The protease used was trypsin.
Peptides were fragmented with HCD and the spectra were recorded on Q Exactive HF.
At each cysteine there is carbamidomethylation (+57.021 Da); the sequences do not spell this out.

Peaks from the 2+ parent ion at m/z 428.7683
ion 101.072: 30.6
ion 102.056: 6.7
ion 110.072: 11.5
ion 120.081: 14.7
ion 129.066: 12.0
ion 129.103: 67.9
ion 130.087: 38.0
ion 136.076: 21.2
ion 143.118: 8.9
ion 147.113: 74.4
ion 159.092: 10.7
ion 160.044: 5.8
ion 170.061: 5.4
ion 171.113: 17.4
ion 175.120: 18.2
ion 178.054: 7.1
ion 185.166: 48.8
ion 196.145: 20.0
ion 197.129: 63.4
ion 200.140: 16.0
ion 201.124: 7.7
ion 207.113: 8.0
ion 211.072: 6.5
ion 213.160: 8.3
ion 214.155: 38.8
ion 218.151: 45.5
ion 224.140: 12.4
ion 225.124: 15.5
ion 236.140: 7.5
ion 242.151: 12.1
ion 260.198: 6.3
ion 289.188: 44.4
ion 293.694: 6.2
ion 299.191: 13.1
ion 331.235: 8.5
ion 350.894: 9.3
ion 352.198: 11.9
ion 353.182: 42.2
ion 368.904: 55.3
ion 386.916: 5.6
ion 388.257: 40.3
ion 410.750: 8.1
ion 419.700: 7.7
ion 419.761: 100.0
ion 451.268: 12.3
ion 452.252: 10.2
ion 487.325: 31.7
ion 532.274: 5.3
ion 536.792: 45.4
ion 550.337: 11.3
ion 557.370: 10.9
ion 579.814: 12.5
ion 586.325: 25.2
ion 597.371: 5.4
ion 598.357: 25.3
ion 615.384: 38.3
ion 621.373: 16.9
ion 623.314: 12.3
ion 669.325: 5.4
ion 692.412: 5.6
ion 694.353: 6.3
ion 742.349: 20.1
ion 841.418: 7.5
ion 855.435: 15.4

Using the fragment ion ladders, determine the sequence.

The precursor ion at m/z 428.7683 carries charge 2+, so its neutral mass is 855.522 Da.

For the y series, read from the C-terminus and start from water plus a proton (19.018):
y1 147.113: +128.095 = K
y2 218.151: +71.038 = A
y3 289.188: +71.037 = A
y4 388.257: +99.069 = V
y5 487.325: +99.068 = V
y6 615.384: +128.059 = Q
Beyond the last y ion, up to the whole peptide (MH+): 241.15 = tentatively L/I + Q, order unknown

Putting the steps together: <241.15>QVVAAK. This is not a full sequence.

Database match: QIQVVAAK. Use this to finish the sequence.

- QI: calculated 241.143, observed 241.15
Total: 855.518 Da calculated, 855.522 Da from the precursor.

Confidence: 0.99
Labelled peaks: 147.113 y1, 218.151 y2, 289.188 y3, 388.257 y4, 487.325 y5, 615.384 y6, 242.151 b2, 129.103 y1-H2O, 130.087 y1-NH3, 200.140 y2-H2O, 201.124 y2-NH3, 598.357 y6-NH3, 224.140 b2-H2O, 225.124 b2-NH3, 352.198 b3-H2O, 353.182 b3-NH3, 451.268 b4-H2O, 452.252 b4-NH3, 550.337 b5-H2O, 621.373 b6-H2O, 692.412 b7-H2O, 101.072 a1, 214.155 a2, 419.761 precursor-H2O(2+), 143.118 int(VA-CO), 171.113 int(VA)